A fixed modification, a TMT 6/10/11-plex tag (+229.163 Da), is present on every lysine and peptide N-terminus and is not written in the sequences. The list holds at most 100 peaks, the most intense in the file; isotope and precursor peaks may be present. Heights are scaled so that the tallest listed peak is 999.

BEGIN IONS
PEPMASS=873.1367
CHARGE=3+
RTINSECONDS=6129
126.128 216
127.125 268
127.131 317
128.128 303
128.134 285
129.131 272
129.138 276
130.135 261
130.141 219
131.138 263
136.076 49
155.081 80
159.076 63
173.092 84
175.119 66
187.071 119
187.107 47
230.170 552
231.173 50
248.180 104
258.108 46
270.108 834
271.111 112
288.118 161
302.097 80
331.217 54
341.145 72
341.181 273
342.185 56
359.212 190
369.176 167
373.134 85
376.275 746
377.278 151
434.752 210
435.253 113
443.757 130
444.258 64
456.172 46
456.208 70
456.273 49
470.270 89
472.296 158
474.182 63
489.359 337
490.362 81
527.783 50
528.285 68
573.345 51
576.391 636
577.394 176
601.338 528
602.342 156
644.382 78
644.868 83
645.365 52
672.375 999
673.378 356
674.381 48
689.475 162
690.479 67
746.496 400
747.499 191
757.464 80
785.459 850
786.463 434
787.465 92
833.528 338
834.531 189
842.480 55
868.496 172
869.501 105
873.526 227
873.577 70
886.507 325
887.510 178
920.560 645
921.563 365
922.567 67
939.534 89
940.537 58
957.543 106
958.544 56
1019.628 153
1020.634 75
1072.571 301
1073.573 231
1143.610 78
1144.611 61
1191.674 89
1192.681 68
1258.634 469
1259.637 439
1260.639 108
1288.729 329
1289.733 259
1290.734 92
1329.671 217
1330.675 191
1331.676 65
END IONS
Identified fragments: {"672.375": "b4", "785.459": "b5", "270.108": "internal PGD", "376.275": "y1", "920.560": "y7", "576.391": "y3", "230.170": "cleaved tag", "601.338": "b3", "1258.634": "b10", "1259.637": "b10 M+1", "786.463": "b5 M+1", "746.496": "y5", "921.563": "y7 M+1", "673.378": "b4 M+1", "833.528": "y6", "489.359": "y2", "1288.729": "y11", "886.507": "b6", "127.131": "reporter ion", "128.128": "reporter ion", "1072.571": "b8", "128.134": "reporter ion", "129.138": "reporter ion", "129.131": "reporter ion", "127.125": "reporter ion", "131.138": "reporter ion", "130.135": "reporter ion", "1289.733": "y11 M+1", "1073.573": "b8 M+1", "130.141": "reporter ion", "1329.671": "b11", "126.128": "reporter ion", "747.499": "y5 M+1", "1330.675": "b11 M+1", "359.212": "b1", "834.531": "y6 M+1", "887.510": "b6 M+1", "577.394": "y3 M+1", "868.496": "b6-H2O", "369.176": "internal PGDV", "689.475": "y4", "288.118": "internal TAD", "472.296": "b2", "602.342": "b3 M+1", "1019.628": "y8", "377.278": "y1 M+1", "187.071": "internal AD", "271.111": "internal PGD M+1", "1260.639": "b10 M+2", "957.543": "b7", "869.501": "b6-H2O M+1", "1290.734": "y11 M+2", "787.465": "b5 M+2", "939.534": "b7-H2O", "1191.674": "y10", "373.134": "internal ADAD", "173.092": "internal TA", "644.868": "y11^2", "490.362": "y2 M+1", "155.081": "internal PG", "302.097": "internal DAD", "757.464": "a5", "644.382": "a4", "1143.610": "b9", "1020.634": "y8 M+1", "341.145": "internal DAPG", "456.208": "internal PGDVS", "1192.681": "y10 M+1", "690.479": "y4 M+1", "922.567": "y7 M+2", "1331.676": "b11 M+2", "159.076": "internal AD-CO", "1144.611": "b9 M+1", "940.537": "b7-H2O M+1", "958.544": "b7 M+1", "331.217": "a1", "645.365": "y11^2 M+1", "573.345": "a3", "231.173": "cleaved tag M+1", "674.381": "b4 M+2", "187.107": "internal VS", "258.108": "internal ADA"}
Proposed peptide: ELEALTADADAPGDVSSGLSLK
Certainty: very high, 99%
Modified residues: only the fixed ones; Molecular formula: C107[13C]8H191N25[15N]2O41; Precursor mass error: -0.7 ppm; Cleavages seen: 20 of 21; Measured neutral mass: 2616.388 Da; Stretches of unproven order: G13-D14

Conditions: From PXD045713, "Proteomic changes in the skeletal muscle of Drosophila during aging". The sample was sourced from Drosophila melanogaster. Conditions of this sample: run type: fraction series; strain: w1118; material: thorax (skeletal muscle), male; mixed conditions: age 1 week and 8 weeks; fraction: 9. Digestion enzyme: trypsin. The peptide ions were fragmented by HCD; the mass spectrometer was Orbitrap Fusion.